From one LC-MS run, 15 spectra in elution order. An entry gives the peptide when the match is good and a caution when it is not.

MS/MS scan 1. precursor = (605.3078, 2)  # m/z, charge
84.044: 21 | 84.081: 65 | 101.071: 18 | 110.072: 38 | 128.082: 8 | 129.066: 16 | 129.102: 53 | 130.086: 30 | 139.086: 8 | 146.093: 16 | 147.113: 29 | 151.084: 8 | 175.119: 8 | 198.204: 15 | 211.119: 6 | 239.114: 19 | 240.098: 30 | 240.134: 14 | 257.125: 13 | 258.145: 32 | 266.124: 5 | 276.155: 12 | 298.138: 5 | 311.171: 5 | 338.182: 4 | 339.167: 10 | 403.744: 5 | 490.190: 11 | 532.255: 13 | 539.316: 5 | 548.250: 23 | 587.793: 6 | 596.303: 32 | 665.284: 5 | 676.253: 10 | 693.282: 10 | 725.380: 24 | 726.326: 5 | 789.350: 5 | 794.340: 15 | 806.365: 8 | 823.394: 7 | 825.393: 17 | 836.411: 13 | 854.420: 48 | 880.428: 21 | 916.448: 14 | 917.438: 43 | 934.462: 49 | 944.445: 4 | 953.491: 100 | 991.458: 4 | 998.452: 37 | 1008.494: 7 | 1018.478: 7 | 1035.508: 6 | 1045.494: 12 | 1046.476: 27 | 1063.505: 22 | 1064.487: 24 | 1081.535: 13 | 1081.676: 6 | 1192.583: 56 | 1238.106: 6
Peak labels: {"953.491": "y8", "84.081": "immonium K-NH3", "129.102": "y1-H2O", "934.462": "b8", "854.420": "y7", "917.438": "b8-NH3", "258.145": "y2-H2O", "596.303": "prec-H2O^2", "240.098": "b2-NH3", "130.086": "y1-NH3", "147.113": "y1", "1046.476": "b9-NH3", "1063.505": "b9", "84.044": "immonium E-H2O", "239.114": "b2-H2O", "101.071": "a1", "916.448": "b8-H2O", "532.255": "b9^2", "836.411": "y7-H2O", "257.125": "b2", "276.155": "y2", "1045.494": "b9-H2O", "490.190": "b4-NH3", "676.253": "b6-NH3", "693.282": "b6", "339.167": "b3-NH3", "806.365": "b7", "1035.508": "a9", "665.284": "a6", "338.182": "b3-H2O"}
Potential peptides:
- QQVEGELKEK with a sodium ion in place of a proton (+21.982 Da) (unlocalised), 0.90
Neutral mass: 1208.601 Da

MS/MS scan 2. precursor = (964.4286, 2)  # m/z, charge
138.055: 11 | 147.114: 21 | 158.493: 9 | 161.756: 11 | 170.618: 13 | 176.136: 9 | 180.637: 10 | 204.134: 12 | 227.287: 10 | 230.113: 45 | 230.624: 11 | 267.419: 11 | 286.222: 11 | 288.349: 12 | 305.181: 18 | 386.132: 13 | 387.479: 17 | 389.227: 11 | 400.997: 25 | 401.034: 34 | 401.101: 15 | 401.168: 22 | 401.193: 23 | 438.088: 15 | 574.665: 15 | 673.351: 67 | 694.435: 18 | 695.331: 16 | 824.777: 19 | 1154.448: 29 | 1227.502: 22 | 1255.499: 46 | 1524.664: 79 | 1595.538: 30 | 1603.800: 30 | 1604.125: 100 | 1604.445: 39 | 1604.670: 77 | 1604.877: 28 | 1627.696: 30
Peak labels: {"1524.664": "y15", "673.351": "y7", "1255.499": "b12", "230.113": "b2", "1154.448": "b11", "1227.502": "a12", "147.114": "y1", "305.181": "y3", "204.134": "y2"}
Potential peptides:
- TQSSPGQETSETPPSSTGK with a sodium ion in place of a proton (+21.982 Da) (unlocalised), 0.40
Neutral mass: 1926.843 Da

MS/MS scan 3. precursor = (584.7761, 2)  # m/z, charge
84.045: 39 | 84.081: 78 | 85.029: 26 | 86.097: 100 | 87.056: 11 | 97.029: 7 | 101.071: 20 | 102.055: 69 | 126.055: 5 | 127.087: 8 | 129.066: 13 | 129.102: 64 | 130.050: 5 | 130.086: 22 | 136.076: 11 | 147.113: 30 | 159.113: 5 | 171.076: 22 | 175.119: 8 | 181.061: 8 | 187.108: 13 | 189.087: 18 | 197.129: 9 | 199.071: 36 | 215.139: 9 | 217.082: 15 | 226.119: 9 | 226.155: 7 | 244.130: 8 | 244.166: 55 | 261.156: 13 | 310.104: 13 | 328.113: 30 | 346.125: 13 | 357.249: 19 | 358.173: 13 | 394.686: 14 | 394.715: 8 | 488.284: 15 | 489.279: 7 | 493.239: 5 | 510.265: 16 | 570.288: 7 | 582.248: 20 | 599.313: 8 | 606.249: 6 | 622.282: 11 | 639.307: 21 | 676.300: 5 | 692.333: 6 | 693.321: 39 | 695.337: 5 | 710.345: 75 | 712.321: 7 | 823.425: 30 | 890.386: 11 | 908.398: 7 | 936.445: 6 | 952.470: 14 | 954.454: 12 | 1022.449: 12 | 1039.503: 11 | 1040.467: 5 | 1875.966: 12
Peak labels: {"86.097": "immonium L/I", "84.081": "immonium K-NH3", "710.345": "y6", "102.055": "a1", "129.102": "y1-H2O", "693.321": "y6-NH3", "84.045": "immonium E-H2O", "199.071": "b2-H2O", "328.113": "b3-H2O", "147.113": "y1", "823.425": "y7", "130.086": "y1-NH3", "639.307": "y5", "189.087": "a2", "488.284": "y4", "217.082": "b2", "952.470": "y8", "346.125": "b3", "358.173": "y3-NH3", "261.156": "y2", "1022.449": "b9", "1039.503": "y9", "890.386": "b8-H2O", "622.282": "y5-NH3", "87.056": "immonium N", "244.130": "y2-NH3", "908.398": "b8", "692.333": "y6-H2O"}
Potential peptides:
- ESEIAELNNK with a sodium ion in place of a proton (+21.982 Da); the site is not settled, 0.90
Neutral mass: 1167.538 Da

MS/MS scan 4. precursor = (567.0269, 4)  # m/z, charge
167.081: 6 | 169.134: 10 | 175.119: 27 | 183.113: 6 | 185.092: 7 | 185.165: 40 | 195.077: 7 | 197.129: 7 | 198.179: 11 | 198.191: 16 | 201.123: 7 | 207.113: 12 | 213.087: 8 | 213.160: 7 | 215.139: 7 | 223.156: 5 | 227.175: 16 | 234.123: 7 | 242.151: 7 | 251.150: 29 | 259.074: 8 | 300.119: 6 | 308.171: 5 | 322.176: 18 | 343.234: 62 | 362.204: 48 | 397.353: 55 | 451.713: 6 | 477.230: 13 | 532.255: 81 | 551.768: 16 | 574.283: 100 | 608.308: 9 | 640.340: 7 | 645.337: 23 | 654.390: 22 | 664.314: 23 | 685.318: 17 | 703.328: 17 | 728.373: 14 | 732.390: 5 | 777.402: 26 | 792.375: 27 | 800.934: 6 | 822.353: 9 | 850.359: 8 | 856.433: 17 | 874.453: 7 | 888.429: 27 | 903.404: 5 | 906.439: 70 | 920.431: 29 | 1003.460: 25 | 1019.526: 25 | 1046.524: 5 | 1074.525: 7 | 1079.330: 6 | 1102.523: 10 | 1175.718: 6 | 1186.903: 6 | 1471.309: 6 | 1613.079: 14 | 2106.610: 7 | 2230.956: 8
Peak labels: {"574.283": "y6", "362.204": "y4", "251.150": "b2", "1003.460": "b8", "664.314": "b17^3", "703.328": "y7", "685.318": "y7-H2O", "551.768": "b9^2", "477.230": "y5", "1102.523": "b9", "608.308": "b5", "850.359": "y8", "201.123": "y2-NH3", "300.119": "int(PDS)", "223.156": "a2"}
Potential peptides:
- LHEDLSH[Carbamidomethyl]NVLVTM[Oxidation]EPDSGAK, 0.40
- [Carbamidomethyl]-LHEDLSHNVLVTM[Oxidation]EPDSGAK, 0.20
The peaks do not settle the modification site.
Neutral mass: 2264.078 Da

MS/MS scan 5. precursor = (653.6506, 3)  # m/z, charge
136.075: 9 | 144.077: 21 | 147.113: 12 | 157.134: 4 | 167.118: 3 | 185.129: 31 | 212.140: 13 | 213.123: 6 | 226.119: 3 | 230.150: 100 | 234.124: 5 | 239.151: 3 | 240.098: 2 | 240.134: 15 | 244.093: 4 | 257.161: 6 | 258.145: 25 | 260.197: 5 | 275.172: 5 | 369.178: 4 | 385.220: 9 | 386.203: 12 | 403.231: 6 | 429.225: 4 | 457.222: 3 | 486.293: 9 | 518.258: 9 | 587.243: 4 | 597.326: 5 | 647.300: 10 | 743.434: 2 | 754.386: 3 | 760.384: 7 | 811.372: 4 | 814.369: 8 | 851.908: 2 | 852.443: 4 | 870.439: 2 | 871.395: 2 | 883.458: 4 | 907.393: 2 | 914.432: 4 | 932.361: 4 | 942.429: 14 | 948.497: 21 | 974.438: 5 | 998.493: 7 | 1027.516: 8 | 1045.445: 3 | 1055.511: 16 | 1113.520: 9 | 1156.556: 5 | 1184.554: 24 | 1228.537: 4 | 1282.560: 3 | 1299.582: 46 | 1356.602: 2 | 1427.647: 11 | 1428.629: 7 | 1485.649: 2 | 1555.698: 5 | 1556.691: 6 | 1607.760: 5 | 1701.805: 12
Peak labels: {"230.150": "a2", "258.145": "b2", "240.134": "b2-H2O", "1701.805": "y14", "386.203": "y3-NH3", "147.113": "y1", "647.300": "y5", "518.258": "y4", "385.220": "y3-H2O", "760.384": "y6", "257.161": "y2-H2O", "403.231": "y3", "275.172": "y2", "870.439": "y7-H2O"}
Potential peptides:
- [Carbamidomethyl]-SIADDERLNQLEDQQK, 0.40
Neutral mass: 1957.930 Da

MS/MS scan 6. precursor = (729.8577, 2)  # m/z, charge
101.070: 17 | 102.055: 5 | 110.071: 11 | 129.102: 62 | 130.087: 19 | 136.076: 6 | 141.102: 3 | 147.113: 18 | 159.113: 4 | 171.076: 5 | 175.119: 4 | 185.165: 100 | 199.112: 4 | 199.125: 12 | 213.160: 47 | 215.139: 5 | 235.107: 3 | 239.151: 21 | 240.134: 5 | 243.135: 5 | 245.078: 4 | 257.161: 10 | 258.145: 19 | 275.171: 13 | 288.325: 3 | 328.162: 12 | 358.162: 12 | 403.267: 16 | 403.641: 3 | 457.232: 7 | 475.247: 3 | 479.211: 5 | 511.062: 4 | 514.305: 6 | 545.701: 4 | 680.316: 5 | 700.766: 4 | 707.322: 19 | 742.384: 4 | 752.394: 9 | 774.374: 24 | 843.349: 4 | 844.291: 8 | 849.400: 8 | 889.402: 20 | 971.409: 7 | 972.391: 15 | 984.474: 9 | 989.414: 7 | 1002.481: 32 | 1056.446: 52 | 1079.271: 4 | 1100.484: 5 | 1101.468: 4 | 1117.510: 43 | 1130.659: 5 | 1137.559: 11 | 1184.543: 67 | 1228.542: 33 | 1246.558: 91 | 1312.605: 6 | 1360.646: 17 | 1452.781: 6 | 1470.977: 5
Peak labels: {"185.165": "a2", "1246.558": "y10", "1184.543": "b10", "129.102": "y1-H2O", "1056.446": "b9", "213.160": "b2", "1117.510": "y9", "1228.542": "y10-H2O", "1002.481": "y8", "889.402": "y7", "707.322": "b6", "130.087": "y1-NH3", "258.145": "y2-NH3", "147.113": "y1", "101.070": "immonium Q", "403.267": "y3", "275.171": "y2", "358.162": "int(LED)", "257.161": "y2-H2O", "752.394": "y6", "984.474": "y8-H2O", "457.232": "b4", "1312.605": "b11", "680.316": "y11^2", "243.135": "int(LE)", "215.139": "int(LE-CO)", "1100.484": "y9-NH3", "102.055": "immonium E", "245.078": "int(ED)", "235.107": "int(SF)"}
Potential peptides:
- VLEDIDSFDKQK with a sodium ion in place of a proton (+21.982 Da) (unlocalised), 0.90
Neutral mass: 1457.701 Da

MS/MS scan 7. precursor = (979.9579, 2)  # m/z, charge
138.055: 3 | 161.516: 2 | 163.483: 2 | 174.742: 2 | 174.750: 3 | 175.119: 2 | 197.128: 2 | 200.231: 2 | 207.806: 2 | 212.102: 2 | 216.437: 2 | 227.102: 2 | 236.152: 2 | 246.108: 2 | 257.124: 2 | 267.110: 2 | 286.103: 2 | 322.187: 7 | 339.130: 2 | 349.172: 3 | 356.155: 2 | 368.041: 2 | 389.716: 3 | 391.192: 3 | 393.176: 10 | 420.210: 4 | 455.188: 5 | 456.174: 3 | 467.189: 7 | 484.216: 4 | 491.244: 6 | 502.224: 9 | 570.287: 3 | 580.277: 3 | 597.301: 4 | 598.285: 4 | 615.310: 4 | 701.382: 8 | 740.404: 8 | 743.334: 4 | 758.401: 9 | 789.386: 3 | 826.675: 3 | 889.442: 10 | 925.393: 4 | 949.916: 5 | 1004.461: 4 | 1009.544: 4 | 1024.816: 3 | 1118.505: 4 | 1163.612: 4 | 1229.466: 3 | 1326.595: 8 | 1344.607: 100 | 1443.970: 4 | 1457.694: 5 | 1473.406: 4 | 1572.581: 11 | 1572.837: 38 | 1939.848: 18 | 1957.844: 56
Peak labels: nothing assigned
Potential peptides: no peptide assigned
Neutral mass: 1957.901 Da

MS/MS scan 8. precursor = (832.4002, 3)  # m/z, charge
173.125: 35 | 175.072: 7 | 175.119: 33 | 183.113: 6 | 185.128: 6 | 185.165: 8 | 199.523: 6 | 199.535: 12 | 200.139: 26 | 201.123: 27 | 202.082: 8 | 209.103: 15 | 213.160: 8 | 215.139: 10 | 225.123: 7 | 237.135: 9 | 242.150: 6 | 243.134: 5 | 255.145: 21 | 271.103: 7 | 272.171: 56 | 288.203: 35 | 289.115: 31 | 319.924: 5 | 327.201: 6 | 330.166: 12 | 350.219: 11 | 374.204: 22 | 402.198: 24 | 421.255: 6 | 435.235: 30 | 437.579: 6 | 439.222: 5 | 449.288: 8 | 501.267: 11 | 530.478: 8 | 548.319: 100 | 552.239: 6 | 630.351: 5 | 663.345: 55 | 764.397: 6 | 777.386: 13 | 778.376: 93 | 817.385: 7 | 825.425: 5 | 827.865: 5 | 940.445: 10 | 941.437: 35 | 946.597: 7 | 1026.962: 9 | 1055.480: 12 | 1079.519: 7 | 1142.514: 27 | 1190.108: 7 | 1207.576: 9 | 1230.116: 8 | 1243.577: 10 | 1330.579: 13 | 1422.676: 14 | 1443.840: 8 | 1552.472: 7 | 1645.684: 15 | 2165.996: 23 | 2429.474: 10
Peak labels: {"548.319": "y4", "778.376": "y6", "272.171": "y2", "663.345": "y5", "941.437": "y7", "175.119": "y1", "289.115": "b3", "435.235": "y3", "1142.514": "y9", "402.198": "b4", "374.204": "a4", "255.145": "y2-NH3", "209.103": "int(HA)", "1645.684": "y14", "1422.676": "b14-H2O", "1055.480": "y8", "350.219": "int(IVH)", "501.267": "b5", "237.135": "int(VH)", "185.165": "int(IV-CO)", "213.160": "int(IV)", "449.288": "int(VIVH)", "202.082": "int(SN)", "175.072": "b2", "271.103": "b3-H2O", "327.201": "int(NIV)", "421.255": "int(IVHA)"}
Potential peptides:
- SSNIVIVHAEDSTSNYN[Deamidated]DIYPR, 0.85
Intensity explained: 63%; Neutral mass: 2494.179 Da

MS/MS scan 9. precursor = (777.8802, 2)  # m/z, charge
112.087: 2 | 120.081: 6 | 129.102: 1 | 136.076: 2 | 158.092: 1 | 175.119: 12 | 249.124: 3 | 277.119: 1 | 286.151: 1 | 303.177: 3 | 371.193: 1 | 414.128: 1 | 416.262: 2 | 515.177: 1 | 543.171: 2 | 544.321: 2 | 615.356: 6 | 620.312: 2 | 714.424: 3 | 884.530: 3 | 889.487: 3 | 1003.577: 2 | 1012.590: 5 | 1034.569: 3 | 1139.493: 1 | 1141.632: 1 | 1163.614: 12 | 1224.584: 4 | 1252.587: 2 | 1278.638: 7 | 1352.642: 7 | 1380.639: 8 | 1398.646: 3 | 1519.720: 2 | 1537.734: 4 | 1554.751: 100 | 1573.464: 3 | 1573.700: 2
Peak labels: {"1554.751": "prec", "1163.614": "y10", "175.119": "y1", "1380.639": "b12", "1278.638": "y11", "1352.642": "a12", "120.081": "immonium F", "615.356": "y5", "1012.590": "y9", "1224.584": "a11", "714.424": "y6", "884.530": "y8", "249.124": "a2", "303.177": "y2", "416.262": "y3", "543.171": "b4", "544.321": "y4", "112.087": "immonium R-NH3", "1252.587": "b11", "158.092": "y1-NH3", "1139.493": "b10", "286.151": "y2-NH3", "277.119": "b2", "515.177": "a4"}
Potential peptides:
- FEDEQGLVAQLQR + a sodium ion in place of a proton (+21.982 Da) (site open), 0.90
Neutral mass: 1553.746 Da

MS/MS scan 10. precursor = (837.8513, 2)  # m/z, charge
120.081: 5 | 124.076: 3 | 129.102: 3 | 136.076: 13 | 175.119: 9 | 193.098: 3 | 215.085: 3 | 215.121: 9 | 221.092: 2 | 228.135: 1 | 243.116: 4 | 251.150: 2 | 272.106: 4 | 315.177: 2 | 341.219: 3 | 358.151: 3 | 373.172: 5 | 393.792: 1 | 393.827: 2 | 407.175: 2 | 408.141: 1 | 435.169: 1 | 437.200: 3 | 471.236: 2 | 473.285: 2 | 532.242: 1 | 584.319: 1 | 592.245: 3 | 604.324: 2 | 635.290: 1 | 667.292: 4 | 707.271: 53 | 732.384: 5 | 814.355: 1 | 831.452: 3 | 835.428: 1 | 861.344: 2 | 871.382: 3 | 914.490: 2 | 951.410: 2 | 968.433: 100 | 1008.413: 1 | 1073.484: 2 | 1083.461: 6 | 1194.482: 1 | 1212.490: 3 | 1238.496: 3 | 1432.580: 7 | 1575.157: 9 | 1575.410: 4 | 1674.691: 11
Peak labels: nothing assigned
Potential peptides: not identified
Neutral mass: 1673.688 Da

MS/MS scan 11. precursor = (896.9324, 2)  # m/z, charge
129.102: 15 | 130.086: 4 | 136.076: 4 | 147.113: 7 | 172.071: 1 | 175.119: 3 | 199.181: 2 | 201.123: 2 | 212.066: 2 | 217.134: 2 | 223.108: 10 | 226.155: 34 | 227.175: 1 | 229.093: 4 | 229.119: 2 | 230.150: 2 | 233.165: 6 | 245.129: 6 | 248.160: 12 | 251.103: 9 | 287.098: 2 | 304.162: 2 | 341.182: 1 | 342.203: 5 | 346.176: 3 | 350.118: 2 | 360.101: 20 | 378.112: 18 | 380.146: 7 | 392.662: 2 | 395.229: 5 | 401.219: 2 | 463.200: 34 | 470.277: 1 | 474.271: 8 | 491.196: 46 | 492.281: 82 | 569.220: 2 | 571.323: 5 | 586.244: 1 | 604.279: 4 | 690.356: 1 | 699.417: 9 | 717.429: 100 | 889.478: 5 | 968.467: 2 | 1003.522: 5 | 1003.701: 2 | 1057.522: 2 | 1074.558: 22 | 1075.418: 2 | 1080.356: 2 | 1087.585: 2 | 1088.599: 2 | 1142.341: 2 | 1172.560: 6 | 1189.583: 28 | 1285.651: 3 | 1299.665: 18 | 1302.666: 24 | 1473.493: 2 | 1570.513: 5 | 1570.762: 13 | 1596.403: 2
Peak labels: {"717.429": "y6", "492.281": "y4", "491.196": "b4", "463.200": "a4", "226.155": "int(PK)", "1189.583": "y11", "1302.666": "y12", "1074.558": "y10", "360.101": "b3-H2O", "378.112": "b3", "129.102": "y1-H2O", "248.160": "y2", "699.417": "y6-H2O", "474.271": "y4-H2O", "147.113": "y1", "245.129": "int(PF)", "1172.560": "y11-NH3", "889.478": "y8", "1003.522": "y9", "342.203": "int(ILD)", "395.229": "y3", "571.323": "int(PKPFT)", "604.279": "b5", "130.086": "y1-NH3", "1285.651": "y12-NH3", "346.176": "int(PFT)", "199.181": "int(IL-CO)", "230.150": "y2-H2O", "201.123": "int(LD-CO)", "350.118": "a3", "1057.522": "y10-NH3", "229.119": "int(LD)", "287.098": "int(NGD)", "217.134": "int(PF-CO)", "470.277": "int(PKPF)", "227.175": "int(IL)", "172.071": "int(NG)", "341.182": "int(DPK)"}
Potential peptides:
- C[Pyro-carbamidomethyl]SFILDANGDPKPFTK, 0.70
Neutral mass: 1791.850 Da

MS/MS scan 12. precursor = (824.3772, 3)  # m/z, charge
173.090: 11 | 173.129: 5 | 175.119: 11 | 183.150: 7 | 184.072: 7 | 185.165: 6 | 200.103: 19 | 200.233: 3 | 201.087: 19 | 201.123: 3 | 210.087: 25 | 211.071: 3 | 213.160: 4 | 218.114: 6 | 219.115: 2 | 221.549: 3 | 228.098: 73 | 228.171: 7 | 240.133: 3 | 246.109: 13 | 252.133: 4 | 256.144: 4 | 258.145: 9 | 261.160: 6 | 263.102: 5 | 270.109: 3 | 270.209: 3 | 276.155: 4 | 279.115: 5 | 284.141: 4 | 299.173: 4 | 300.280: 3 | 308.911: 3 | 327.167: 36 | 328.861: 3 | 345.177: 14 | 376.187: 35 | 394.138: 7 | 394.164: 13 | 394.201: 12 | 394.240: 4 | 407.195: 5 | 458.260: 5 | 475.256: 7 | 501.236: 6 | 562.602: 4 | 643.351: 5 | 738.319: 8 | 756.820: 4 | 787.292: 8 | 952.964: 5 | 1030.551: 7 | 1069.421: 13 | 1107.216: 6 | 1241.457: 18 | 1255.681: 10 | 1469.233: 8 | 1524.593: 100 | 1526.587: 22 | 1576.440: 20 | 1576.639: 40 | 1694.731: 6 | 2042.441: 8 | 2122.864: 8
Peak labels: {"1524.593": "y13", "228.098": "b2-H2O", "327.167": "b3-H2O", "376.187": "int(IFD)", "201.087": "int(AE)", "1241.457": "y11", "345.177": "b3", "246.109": "b2", "1069.421": "y9", "173.090": "int(AE-CO)", "258.145": "y2-H2O", "738.319": "y6", "475.256": "int(VIFD)", "228.171": "int(VK)", "185.165": "int(VI-CO)", "218.114": "a2", "261.160": "int(IF)", "263.102": "int(FD)", "407.195": "y3", "173.129": "int(TV-CO)", "458.260": "b4", "256.144": "int(PW-CO)", "276.155": "y2", "284.141": "int(PW)", "213.160": "int(VI)", "201.123": "int(TV)", "219.115": "a2 iso1"}
Potential peptides:
- [Carbamidomethyl]-STVIFDVKPWGDDTDMAEMEK, 0.40
Neutral mass: 2470.110 Da

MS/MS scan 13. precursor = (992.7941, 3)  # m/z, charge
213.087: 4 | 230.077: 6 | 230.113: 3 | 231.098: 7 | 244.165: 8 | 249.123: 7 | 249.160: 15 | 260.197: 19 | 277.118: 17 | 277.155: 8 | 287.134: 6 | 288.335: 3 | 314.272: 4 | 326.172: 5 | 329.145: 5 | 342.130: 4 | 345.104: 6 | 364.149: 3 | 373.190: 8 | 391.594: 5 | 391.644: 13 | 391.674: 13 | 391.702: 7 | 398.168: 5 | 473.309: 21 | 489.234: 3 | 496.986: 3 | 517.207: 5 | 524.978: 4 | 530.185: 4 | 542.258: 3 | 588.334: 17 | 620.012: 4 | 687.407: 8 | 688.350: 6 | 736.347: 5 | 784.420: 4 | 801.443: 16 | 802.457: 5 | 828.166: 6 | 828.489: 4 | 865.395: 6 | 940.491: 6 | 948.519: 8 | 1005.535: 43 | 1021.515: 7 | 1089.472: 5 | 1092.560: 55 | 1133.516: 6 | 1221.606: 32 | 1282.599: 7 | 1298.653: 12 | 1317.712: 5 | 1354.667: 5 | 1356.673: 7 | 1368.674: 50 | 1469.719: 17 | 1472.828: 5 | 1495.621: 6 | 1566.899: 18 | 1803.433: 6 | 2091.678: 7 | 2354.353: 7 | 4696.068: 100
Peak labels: {"1092.560": "y10", "1368.674": "y12", "1005.535": "y9", "1221.606": "y11", "473.309": "y4", "260.197": "y2", "588.334": "y5", "277.118": "int(FE)", "801.443": "y7", "249.160": "a2", "687.407": "y6", "277.155": "b2", "948.519": "y8", "249.123": "int(FE-CO)", "231.098": "int(TE)", "230.077": "int(ND)", "1495.621": "b13", "865.395": "b7", "287.134": "int(TGQ)", "345.104": "int(NDD)", "1133.516": "b10-H2O", "329.145": "int(NVN[Deamidated])", "736.347": "b6", "213.087": "int(TE-H2O)", "784.420": "y7-NH3", "364.149": "int(FES)", "489.234": "b4-H2O", "230.113": "int(TQ)"}
Potential peptides:
- YLTETQETGQNDDIFESGFNVN[Deamidated]NVLK, 0.98
Intensity explained: 54%; Neutral mass: 2975.360 Da

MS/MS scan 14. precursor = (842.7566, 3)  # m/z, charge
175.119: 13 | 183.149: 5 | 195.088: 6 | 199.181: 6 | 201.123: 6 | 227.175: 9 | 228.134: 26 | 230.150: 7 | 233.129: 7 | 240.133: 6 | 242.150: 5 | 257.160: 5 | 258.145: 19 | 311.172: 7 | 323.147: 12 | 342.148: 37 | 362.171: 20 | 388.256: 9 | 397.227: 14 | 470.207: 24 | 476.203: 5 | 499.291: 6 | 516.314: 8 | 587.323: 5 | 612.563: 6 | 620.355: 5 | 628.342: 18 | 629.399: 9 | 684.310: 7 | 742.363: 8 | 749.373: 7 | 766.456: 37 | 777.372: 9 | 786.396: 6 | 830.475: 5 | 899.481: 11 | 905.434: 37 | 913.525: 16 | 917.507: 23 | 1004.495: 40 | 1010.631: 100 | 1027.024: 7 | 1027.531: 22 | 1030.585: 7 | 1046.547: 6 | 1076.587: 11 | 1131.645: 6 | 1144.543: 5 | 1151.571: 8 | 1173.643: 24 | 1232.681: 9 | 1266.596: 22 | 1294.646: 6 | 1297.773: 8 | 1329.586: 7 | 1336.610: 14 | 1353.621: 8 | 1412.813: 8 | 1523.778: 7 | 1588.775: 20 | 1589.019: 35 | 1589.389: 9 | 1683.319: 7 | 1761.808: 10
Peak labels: {"1004.495": "b9", "905.434": "b8", "342.148": "b3", "766.456": "y6", "470.207": "b4", "1173.643": "y9", "1266.596": "b11", "362.171": "int(VFD)", "258.145": "y2-NH3", "913.525": "y7", "1336.610": "b12-NH3", "323.147": "int(GHQ)", "1076.587": "y8", "777.372": "b7", "629.399": "y5", "388.256": "y3", "1151.571": "b10", "1353.621": "b12", "516.314": "y4", "749.373": "a7", "499.291": "y4-NH3", "786.396": "int(PYFHIQ)", "587.323": "y9^2", "257.160": "y2-H2O"}
Potential peptides:
- C[Pyro-carbamidomethyl]VVQIGHQVFDSPYFHIQLQK, 0.70
Neutral mass: 2525.248 Da

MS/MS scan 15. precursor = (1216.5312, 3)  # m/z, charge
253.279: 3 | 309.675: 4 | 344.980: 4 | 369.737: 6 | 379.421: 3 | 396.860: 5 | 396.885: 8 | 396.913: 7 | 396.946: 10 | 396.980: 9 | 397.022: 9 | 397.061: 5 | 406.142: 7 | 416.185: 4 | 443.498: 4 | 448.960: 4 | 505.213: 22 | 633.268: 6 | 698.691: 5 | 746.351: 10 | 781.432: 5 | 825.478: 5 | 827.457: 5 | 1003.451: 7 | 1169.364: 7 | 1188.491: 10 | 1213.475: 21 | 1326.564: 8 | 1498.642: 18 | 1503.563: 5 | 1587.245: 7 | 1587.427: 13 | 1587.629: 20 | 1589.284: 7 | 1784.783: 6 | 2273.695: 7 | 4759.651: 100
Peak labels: {"505.213": "b4", "1213.475": "y9", "1498.642": "y12", "746.351": "b6", "1326.564": "y10", "1003.451": "b8", "406.142": "b3", "633.268": "b5"}
Potential peptides:
- C[Pyro-carbamidomethyl]YVVQLQELTEC[Carbamidomethyl]TEDQAVTALYDC[Carbamidomethyl]ENDIER, 0.40
Neutral mass: 3646.572 Da

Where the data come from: The sample material stems from Schistosoma mansoni. Sample conditions: material: esophageal fragment; time: adult, 45 days after mouse infection. Enzyme used for proteolysis: trypsin.